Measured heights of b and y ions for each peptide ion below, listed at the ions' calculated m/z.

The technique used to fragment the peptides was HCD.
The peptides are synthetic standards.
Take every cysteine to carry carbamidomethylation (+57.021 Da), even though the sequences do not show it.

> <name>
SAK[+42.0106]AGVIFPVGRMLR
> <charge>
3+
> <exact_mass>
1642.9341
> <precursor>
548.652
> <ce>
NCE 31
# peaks
159.08 (I=5) <b2>
175.12 (I=5) <y1>
329.18 (I=19) <b3>
400.22 (I=2) <b4>
414.75 (I=3) <y7(2+)>
488.28 (I=8) <y8(2+)>
544.82 (I=17) <y9(2+)>
594.36 (I=7) <y10(2+)>
622.87 (I=75) <y11(2+)>
658.39 (I=100) <y12(2+)>
743.44 (I=34) <y13(2+)>
778.96 (I=1) <y14(2+)>
828.49 (I=5) <y7>
975.56 (I=1) <y8>

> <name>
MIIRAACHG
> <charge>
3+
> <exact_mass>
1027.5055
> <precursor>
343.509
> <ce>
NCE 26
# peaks
213.10 (I=21) <y2>
245.13 (I=2) <b2>
336.16 (I=5) <y6(2+)>
373.13 (I=5) <y3>
392.70 (I=84) <y7(2+)>
444.17 (I=3) <y4>
449.24 (I=100) <y8(2+)>
515.20 (I=6) <y5>
671.30 (I=4) <y6>
784.39 (I=3) <y7>

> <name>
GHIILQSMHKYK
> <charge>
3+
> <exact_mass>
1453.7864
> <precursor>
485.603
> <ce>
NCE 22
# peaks
147.11 (I=4) <y1>
195.09 (I=54) <b2>
288.17 (I=3) <y4(2+)>
308.17 (I=23) <b3>
310.18 (I=4) <y2>
331.70 (I=4) <b6(2+)>
353.69 (I=2) <y5(2+)>
375.22 (I=2) <b7(2+)>
397.20 (I=4) <y6(2+)>
421.26 (I=6) <b4>
438.27 (I=2) <y3>
461.23 (I=3) <y7(2+)>
509.27 (I=4) <b9(2+)>
517.78 (I=12) <y8(2+)>
534.34 (I=6) <b5>
573.32 (I=5) <b10(2+)>
574.32 (I=46) <y9(2+)>
575.33 (I=18) <y4>
630.86 (I=100) <y10(2+)>
654.85 (I=7) <b11(2+)>
662.40 (I=3) <b6>
706.37 (I=3) <y5>
749.43 (I=4) <b7>
793.40 (I=10) <y6>
921.46 (I=3) <y7>
1034.55 (I=2) <y8>

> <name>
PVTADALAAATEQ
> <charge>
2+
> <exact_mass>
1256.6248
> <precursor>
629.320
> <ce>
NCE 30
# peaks
147.08 (I=100) <y1>
197.13 (I=9) <b2>
276.12 (I=15) <y2>
298.18 (I=7) <b3>
369.21 (I=6) <b4>
377.17 (I=13) <y3>
448.20 (I=7) <y4>
484.24 (I=14) <b5>
519.24 (I=5) <y5>
555.28 (I=16) <b6>
590.28 (I=3) <y6>
668.36 (I=15) <b7>
739.40 (I=19) <b8>
810.44 (I=14) <b9>
881.47 (I=6) <b10>
982.52 (I=1) <b11>

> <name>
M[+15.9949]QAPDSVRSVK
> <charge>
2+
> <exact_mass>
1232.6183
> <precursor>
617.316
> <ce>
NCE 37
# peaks
147.11 (I=5) <y1>
276.10 (I=38) <b2>
333.21 (I=2) <y3>
347.14 (I=31) <b3>
444.25 (I=10) <y8(2+)>
479.77 (I=5) <y9(2+)>
489.31 (I=3) <y4>
588.38 (I=3) <y5>
675.41 (I=28) <y6>
790.44 (I=7) <y7>
887.49 (I=100) <y8>
958.53 (I=38) <y9>
1086.59 (I=3) <y10>

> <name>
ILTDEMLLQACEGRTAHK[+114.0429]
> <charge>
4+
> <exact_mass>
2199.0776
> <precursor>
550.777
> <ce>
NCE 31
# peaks
227.18 (I=18) <b2>
261.16 (I=26) <y1>
392.21 (I=4) <y6(2+)>
398.21 (I=21) <y2>
456.74 (I=4) <y7(2+)>
462.23 (I=8) <y11(3+)>
469.25 (I=4) <y3>
536.75 (I=28) <y8(2+)>
572.27 (I=100) <y9(2+)>
636.30 (I=90) <y10(2+)>
647.32 (I=6) <b17(3+)>
692.84 (I=85) <y11(2+)>
703.33 (I=40) <b6>
749.38 (I=29) <y12(2+)>
783.42 (I=10) <y6>
814.90 (I=12) <y13(2+)>
815.90 (I=8) <b14(2+)>
816.42 (I=20) <b7>
879.42 (I=9) <y14(2+)>
912.46 (I=8) <y7>
936.94 (I=10) <y15(2+)>
987.46 (I=6) <y16(2+)>
1072.50 (I=7) <y8>
1143.53 (I=8) <y9>

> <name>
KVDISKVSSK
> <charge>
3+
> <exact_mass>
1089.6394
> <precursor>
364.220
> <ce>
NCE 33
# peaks
147.11 (I=100) <y1>
228.17 (I=7) <b2>
234.14 (I=41) <y2>
318.19 (I=4) <y6(2+)>
321.18 (I=74) <y3>
343.20 (I=22) <b3>
374.73 (I=7) <y7(2+)>
420.25 (I=52) <y4>
432.25 (I=11) <y8(2+)>
456.28 (I=7) <b4>
481.78 (I=7) <y9(2+)>
543.31 (I=19) <b5>
548.34 (I=15) <y5>
635.37 (I=48) <y6>
671.41 (I=4) <b6>
748.46 (I=15) <y7>
863.48 (I=15) <y8>

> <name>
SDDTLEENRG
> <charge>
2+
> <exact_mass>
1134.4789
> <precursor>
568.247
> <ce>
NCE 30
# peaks
203.07 (I=27) <b2>
318.09 (I=13) <b3>
346.18 (I=25) <y3>
419.14 (I=28) <b4>
475.23 (I=43) <y4>
604.27 (I=100) <y5>
717.35 (I=56) <y6>
818.40 (I=34) <y7>
933.43 (I=23) <y8>

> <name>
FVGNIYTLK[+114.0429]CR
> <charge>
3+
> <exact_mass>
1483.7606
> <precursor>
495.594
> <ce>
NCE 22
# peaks
175.12 (I=4) <y1>
247.14 (I=22) <b2>
289.15 (I=2) <y3(2+)>
304.17 (I=3) <b3>
335.15 (I=11) <y2>
345.69 (I=5) <y4(2+)>
396.21 (I=6) <y5(2+)>
418.21 (I=2) <b4>
477.74 (I=7) <y6(2+)>
531.29 (I=11) <b5>
534.29 (I=7) <y7(2+)>
577.29 (I=23) <y3>
591.31 (I=7) <y8(2+)>
619.82 (I=100) <y9(2+)>
669.35 (I=21) <y10(2+)>
690.37 (I=16) <y4>
694.36 (I=2) <b6>
791.42 (I=31) <y5>
954.48 (I=15) <y6>

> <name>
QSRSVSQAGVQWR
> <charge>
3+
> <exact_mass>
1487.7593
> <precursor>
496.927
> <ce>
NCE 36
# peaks
175.12 (I=21) <y1>
216.10 (I=5) <b2>
279.65 (I=1) <b5(2+)>
323.18 (I=4) <y5(2+)>
361.20 (I=13) <y2>
372.20 (I=2) <b3>
459.23 (I=7) <b4>
489.26 (I=36) <y3>
558.30 (I=11) <b5>
559.29 (I=2) <y10(2+)>
588.33 (I=15) <y4>
637.34 (I=4) <y11(2+)>
645.33 (I=100) <b6>
680.86 (I=5) <y12(2+)>
716.38 (I=52) <y6>
773.39 (I=14) <b7>
844.44 (I=7) <y7>
901.45 (I=6) <b9>
931.47 (I=2) <y8>

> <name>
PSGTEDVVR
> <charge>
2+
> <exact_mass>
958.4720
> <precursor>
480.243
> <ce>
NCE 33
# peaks
175.12 (I=14) <y1>
185.09 (I=18) <b2>
242.11 (I=4) <b3>
274.19 (I=3) <y2>
343.16 (I=2) <b4>
373.26 (I=15) <y3>
488.28 (I=10) <y4>
587.23 (I=2) <b6>
617.33 (I=10) <y5>
718.37 (I=7) <y6>
775.39 (I=52) <y7>
862.43 (I=100) <y8>

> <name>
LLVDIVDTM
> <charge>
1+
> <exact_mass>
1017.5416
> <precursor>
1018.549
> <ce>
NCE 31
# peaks
150.06 (I=2) <y1>
227.18 (I=44) <b2>
251.11 (I=4) <y2>
326.24 (I=16) <b3>
366.13 (I=2) <y3>
441.27 (I=100) <b4>
465.20 (I=1) <y4>
554.35 (I=27) <b5>
653.42 (I=5) <b6>
768.45 (I=3) <b7>
869.50 (I=2) <b8>

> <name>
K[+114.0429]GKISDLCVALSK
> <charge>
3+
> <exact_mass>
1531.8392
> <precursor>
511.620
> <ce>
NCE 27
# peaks
147.11 (I=11) <y1>
234.14 (I=23) <y2>
259.17 (I=4) <y5(2+)>
300.17 (I=2) <b2>
314.69 (I=2) <b5(2+)>
339.19 (I=25) <y6(2+)>
347.23 (I=16) <y3>
372.21 (I=20) <b6(2+)>
395.73 (I=18) <y7(2+)>
418.27 (I=56) <y4>
428.26 (I=6) <b3>
428.75 (I=23) <b7(2+)>
508.76 (I=34) <b8(2+)>
517.33 (I=74) <y5>
541.35 (I=7) <b4>
558.30 (I=9) <b9(2+)>
593.82 (I=13) <b10(2+)>
617.35 (I=4) <y11(2+)>
628.38 (I=5) <b5>
645.86 (I=11) <y12(2+)>
650.36 (I=5) <b11(2+)>
677.37 (I=100) <y6>
693.87 (I=3) <b12(2+)>
743.40 (I=31) <b6>
790.45 (I=17) <y7>
856.49 (I=22) <b7>
905.48 (I=9) <y8>
992.51 (I=5) <y9>
1016.52 (I=8) <b8>